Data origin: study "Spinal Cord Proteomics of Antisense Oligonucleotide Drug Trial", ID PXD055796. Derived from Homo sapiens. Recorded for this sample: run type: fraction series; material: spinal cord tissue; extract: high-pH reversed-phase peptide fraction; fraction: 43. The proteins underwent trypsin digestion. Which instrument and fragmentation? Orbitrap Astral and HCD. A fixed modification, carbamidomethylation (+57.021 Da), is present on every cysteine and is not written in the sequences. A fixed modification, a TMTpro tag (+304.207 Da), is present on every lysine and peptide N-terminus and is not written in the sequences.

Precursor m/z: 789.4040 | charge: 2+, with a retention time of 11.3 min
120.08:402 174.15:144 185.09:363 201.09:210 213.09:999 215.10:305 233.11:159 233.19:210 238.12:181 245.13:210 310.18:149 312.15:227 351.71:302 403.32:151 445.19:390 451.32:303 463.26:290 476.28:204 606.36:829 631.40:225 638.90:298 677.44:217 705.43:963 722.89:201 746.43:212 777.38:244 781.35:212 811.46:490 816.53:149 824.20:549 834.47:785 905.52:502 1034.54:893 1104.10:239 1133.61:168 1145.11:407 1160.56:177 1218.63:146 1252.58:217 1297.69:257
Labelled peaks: b4 705.43 | b7 1034.54 | b3 606.36 | b5 834.47 | b6 905.52 | immonium F 120.08 | y4 445.19 | y2-H2O 215.10 | int(VPD) 312.15 | b8 1133.61 | y2 233.11
Rank 1: GPFVEAEVPDVD
How sure: 99%
Alternatives: none found
Modified residues: only the fixed ones | Calculated mass: 1576.7945 Da | Precursor mass error: -0.7 ppm | Bonds covered: 7 of 11 | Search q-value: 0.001 | Source protein: Neuroblast differentiation-associated protein AHNAK (AHNAK, Q09666) | Protein's organism: Homo sapiens | Observed mass: 1576.793 Da